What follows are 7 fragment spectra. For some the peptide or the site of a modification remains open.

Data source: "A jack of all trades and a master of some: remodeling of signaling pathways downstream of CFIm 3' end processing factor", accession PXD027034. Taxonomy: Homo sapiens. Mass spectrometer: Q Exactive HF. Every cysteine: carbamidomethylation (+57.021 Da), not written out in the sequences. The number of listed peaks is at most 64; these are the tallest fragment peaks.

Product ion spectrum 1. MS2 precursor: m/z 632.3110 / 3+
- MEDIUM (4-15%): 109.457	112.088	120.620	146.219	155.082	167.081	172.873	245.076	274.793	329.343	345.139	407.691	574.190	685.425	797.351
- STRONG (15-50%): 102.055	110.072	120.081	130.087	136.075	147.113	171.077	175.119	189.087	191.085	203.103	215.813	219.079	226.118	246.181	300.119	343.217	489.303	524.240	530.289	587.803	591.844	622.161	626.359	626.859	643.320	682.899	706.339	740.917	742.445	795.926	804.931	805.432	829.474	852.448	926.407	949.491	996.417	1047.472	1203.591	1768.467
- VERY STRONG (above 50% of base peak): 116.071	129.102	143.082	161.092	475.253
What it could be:
#1 STEDLS[+79.9663]PQKSGPVGSVVK	almost certain, 99%
Share of listed intensity explained: 39%
Labelled peaks:
ion	m/z
y(1)-H2O+	129.102
a(2)+	161.092
b(2)+	189.087
y(16)-H3PO4++ 13C	805.432
y(1)+	147.113
immonium E	102.055
b(2)-H2O+	171.077
y(9)+	829.474
y(16)-H3PO4++	804.931
y(5)+	489.303
y(12)++	591.844
y(13)-H3PO4++ 13C	626.859
y(13)-H3PO4++	626.359
y(2)+	246.181
y(14)-H3PO4++	682.899
y(1)-NH3+	130.087
y(8)+	742.445
b(3)-H2O+	300.119
y(7)++	343.217
y(7)+	685.425

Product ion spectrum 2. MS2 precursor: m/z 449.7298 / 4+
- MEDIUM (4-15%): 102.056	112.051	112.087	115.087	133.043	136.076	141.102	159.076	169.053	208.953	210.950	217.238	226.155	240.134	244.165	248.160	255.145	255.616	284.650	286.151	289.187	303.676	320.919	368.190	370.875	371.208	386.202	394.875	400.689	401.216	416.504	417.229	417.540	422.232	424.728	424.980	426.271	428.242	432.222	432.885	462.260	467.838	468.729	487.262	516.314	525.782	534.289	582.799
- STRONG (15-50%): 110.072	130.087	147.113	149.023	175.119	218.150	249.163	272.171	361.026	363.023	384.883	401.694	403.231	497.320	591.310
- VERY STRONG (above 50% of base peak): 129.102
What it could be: no reliable match

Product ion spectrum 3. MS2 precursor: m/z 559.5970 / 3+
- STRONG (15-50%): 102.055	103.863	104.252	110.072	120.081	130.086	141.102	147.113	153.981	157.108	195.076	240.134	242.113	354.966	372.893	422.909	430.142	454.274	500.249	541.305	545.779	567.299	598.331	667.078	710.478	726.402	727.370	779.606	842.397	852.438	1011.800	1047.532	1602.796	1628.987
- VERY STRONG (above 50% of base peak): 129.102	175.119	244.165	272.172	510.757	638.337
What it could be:
#1 GRNAPAAVDEGSIS[+79.9663]PR	highly likely, 95%
Share of listed intensity explained: 40%
Labelled peaks:
ion	m/z
b(7)+	638.337
y(1)+	175.119
y(2)+	272.172
y(8)-H3PO4+	842.397
int APA	240.134
b(6)+	567.299
y(6)-H3PO4+	598.331
y(4)-H3PO4+	454.274
y(7)-H3PO4+	727.370
y(5)-H3PO4+	541.305
y(1)-H2O+	157.108
immonium E	102.055
b(9)+	852.438

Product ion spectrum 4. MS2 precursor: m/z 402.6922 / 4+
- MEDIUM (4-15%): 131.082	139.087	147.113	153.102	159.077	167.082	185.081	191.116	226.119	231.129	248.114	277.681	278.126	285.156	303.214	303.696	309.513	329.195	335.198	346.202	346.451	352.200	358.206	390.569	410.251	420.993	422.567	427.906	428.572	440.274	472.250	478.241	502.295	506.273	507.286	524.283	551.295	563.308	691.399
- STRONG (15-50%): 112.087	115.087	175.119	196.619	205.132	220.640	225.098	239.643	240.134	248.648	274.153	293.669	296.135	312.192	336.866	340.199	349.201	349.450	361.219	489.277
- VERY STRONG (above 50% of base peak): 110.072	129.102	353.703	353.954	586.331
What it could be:
#1 HSAIS[+79.9663]PKS[+79.9663]SLHRK	about even, 60%
#2 HSAIS[+79.9663]PKSS[+79.9663]LHRK	less likely, 35%
Labelled peaks for the leading candidate:
ion	m/z
immonium H	110.072
y(1)-H2O+	129.102
b(2)+	225.098
b(3)+	296.135
immonium R-NH3	112.087
y(3)++	220.640
b(5)-H3PO4+	478.241
y(3)+	440.274
y(2)+	303.214
b(7)-H3PO4++	352.200
y(1)+	147.113
b(3)-H2O+	278.126

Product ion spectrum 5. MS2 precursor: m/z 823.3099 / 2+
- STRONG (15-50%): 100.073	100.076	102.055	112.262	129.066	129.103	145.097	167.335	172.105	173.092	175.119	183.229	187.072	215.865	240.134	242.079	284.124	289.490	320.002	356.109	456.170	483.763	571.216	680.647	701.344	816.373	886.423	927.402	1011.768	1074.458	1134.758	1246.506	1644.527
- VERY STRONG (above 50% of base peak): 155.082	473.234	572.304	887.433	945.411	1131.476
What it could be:
#1 ATEDGEEDEVS[+79.9663]AGEK	almost certain, 99%
Share of listed intensity explained: 57%
Labelled peaks:
ion	m/z
y(9)-H3PO4+	945.411
b(2)-H2O+	155.082
y(6)-H3PO4+	572.304
y(11)-H3PO4+	1131.476
y(5)-H3PO4+	473.234
y(1)-H2O+	129.103
y(12)-H3PO4+	1246.506
y(8)-H3PO4+	816.373
b(2)+	173.092
y(7)-H3PO4+	701.344
immonium E	102.055
a(2)+	145.097
y(10)-H3PO4+	1074.458
int GE	187.072
y(5)+	571.216
b(3)-H2O+	284.124
int AG	129.066
b(5)-H2O+	456.170

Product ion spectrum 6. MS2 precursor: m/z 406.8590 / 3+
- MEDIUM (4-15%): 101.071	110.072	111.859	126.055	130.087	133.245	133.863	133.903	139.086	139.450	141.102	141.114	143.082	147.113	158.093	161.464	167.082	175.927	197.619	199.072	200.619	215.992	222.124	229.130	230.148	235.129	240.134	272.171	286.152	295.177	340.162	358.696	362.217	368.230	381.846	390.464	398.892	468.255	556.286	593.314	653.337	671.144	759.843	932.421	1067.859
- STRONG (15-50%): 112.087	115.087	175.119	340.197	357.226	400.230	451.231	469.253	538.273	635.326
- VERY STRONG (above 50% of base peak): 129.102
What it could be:
#1 KGPGQPSS[+79.9663]PQR	almost certain, 98%
Share of listed intensity explained: 31%
Labelled peaks:
ion	m/z
y(1)+	175.119
b(5)-NH3+	451.231
b(4)+	340.197
immonium R-NH3	112.087
y(4)-H3PO4+	469.253
y(3)+	400.230
b(5)+	468.255
y(6)-H3PO4+	653.337
y(4)-H3PO4++	235.129
int GPGQ	340.162
immonium Q	101.071
y(3)++	200.619
y(5)-H3PO4+	556.286
y(2)-NH3+	286.152
y(1)-NH3+	158.093

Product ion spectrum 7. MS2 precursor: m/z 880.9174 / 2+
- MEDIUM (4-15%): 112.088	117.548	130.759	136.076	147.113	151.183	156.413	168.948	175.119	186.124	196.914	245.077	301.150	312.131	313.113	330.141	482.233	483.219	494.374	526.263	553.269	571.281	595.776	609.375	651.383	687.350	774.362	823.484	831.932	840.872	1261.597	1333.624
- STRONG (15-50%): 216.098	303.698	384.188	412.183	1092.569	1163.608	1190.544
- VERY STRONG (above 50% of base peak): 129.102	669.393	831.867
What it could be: no reliable match